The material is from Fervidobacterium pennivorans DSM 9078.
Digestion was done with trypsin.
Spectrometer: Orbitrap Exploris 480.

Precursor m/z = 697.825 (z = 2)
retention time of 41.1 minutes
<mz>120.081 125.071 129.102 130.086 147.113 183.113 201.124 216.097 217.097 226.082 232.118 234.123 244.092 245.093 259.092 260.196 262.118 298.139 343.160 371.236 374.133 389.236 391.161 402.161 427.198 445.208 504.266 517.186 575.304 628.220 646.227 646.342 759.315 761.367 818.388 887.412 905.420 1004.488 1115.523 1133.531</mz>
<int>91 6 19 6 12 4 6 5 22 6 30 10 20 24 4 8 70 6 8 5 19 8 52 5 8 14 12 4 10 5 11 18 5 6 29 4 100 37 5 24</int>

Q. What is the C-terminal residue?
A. Lysine, symbol K.

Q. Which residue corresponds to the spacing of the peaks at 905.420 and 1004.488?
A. Gap of 99.068 observed, consistent with residue mass 99.068 for valine (V).

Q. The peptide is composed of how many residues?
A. 13 amino acid residues.

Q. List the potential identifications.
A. FNEVSGDAADEIK, probability 0.99

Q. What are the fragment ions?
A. {"120.081": "imm. F", "129.102": "y1-H2O", "130.086": "y1-NH3", "147.113": "y1", "216.097": "int NE-CO", "226.082": "int NE-H2O", "234.123": "a2", "244.092": "int NE", "245.093": "b2-NH3", "260.196": "y2", "262.118": "b2", "343.160": "int NEV", "374.133": "b3-NH3", "389.236": "y3", "391.161": "b3", "504.266": "y4", "575.304": "y5", "646.342": "y6", "761.367": "y7", "818.388": "y8", "887.412": "y9-H2O", "905.420": "y9", "1004.488": "y10", "1115.523": "y11-H2O", "1133.531": "y11"}

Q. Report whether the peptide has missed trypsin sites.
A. There are none.

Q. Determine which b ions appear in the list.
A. b2 and b3.